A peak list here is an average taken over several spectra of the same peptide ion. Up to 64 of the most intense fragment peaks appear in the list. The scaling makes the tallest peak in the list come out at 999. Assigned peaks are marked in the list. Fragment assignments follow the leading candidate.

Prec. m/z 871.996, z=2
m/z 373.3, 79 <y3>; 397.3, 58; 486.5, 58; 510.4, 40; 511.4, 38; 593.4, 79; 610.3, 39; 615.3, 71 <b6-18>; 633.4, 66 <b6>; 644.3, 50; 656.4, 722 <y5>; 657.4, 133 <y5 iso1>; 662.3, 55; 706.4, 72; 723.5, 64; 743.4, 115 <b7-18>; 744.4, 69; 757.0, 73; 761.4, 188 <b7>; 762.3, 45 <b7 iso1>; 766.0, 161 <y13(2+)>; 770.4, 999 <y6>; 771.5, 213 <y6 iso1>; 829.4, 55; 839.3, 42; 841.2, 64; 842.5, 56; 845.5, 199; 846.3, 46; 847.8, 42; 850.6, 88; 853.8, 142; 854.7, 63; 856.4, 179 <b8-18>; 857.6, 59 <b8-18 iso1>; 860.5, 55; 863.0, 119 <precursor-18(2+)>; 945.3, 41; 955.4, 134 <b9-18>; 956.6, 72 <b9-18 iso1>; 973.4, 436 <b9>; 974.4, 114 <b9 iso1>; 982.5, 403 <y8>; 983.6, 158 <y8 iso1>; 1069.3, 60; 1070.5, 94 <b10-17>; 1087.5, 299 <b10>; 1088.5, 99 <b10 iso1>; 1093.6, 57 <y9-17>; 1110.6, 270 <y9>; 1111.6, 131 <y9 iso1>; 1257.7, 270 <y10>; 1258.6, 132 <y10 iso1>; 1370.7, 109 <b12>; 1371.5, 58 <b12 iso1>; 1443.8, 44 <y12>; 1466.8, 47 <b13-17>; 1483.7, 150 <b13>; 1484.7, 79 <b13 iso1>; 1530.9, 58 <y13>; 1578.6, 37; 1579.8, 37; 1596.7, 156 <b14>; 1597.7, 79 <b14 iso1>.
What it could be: {"VLSGEFQIVNPWLLK": "near certain"}
Chemical formula: C84H131N19O21; Explained intensity: 79%; Protein: Ribonucleoside-diphosphate reductase large chain (cdc22, P36602); Species: Schizosaccharomyces pombe; Stretches of unproven order: V1-L2, G4-E5, I8-V9, P11-W12

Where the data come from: Material from Schizosaccharomyces pombe was analysed. Fragmentation | CID. Low-resolution MS/MS; allow 0.5 m/z on fragment masses.